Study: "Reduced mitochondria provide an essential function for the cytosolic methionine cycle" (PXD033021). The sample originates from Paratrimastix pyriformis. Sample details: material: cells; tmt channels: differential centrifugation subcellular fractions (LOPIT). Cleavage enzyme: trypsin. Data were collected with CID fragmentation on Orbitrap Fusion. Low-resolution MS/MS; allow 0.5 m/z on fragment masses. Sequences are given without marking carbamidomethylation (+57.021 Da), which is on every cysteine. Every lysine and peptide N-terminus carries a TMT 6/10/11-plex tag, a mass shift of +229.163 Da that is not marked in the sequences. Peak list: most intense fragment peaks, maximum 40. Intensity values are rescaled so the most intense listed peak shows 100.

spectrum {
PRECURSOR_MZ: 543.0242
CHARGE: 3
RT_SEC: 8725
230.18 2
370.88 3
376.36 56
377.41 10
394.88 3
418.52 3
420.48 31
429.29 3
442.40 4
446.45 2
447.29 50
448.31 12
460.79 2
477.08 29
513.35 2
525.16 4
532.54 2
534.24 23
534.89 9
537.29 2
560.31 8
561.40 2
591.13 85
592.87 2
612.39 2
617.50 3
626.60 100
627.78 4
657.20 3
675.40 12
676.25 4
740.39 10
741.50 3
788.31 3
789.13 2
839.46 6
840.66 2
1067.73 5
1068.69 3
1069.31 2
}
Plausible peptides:
  VLVAQVLDLAK (0.99)
Mods: only the fixed ones | Chemical formula: C70[13C]8H137N15[15N]2O19 | Precursor error: +1.3 ppm | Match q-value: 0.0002 | From protein: Protein kinase domain-containing protein (PAPYR_4837, A0ABQ8UPN3) | Position in protein: 479-489 | Protein's organism: Paratrimastix pyriformis | Neutral mass: 1626.051 Da | Order not shown by the fragments: V1-L2, V3-A4
Explained peaks:
- 626.60: b10 2+
- 591.13: b9 2+
- 376.36: y1
- 447.29: y2
- 420.48: b6 2+
- 477.08: b7 2+
- 534.24: b8 2+
- 675.40: y4
- 448.31: y2 isotope
- 740.39: b5
- 377.41: y1 isotope
- 560.31: y3
- 839.46: b6
- 1067.73: b8
- 676.25: y4 isotope
- 442.40: b2
- 788.31: y5
- 617.50: b10-H2O 2+
- 370.88: b5 2+
- 394.88: y5 2+
- 429.29: y2-H2O
- 1068.69: b8 isotope
- 741.50: b5 isotope
- 789.13: y5 isotope
- 612.39: b4
- 561.40: y3 isotope
- 513.35: a3